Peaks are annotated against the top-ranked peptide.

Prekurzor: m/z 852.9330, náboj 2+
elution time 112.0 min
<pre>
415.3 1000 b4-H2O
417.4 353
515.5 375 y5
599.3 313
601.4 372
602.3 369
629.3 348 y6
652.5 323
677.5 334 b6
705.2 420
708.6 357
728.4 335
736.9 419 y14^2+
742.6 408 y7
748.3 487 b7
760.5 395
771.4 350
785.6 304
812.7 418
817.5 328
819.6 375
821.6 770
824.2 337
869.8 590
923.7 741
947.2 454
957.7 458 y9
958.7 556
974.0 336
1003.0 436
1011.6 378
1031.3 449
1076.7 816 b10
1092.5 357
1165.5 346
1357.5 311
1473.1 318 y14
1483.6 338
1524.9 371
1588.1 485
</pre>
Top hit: (fo)-GFSLDEATNLNGGLLR 35% or another sequence or form 65%

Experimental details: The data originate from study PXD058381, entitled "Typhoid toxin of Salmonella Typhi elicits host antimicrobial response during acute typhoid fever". Material from Homo sapiens was analysed. Conditions of this sample: material: blood plasma, immunodepleted of 14 abundant proteins. The protease here was trypsin. Fragmentation was carried out by CID, with LTQ Orbitrap Elite as the instrument. The fragment scans are low resolution (about ±0.5 m/z).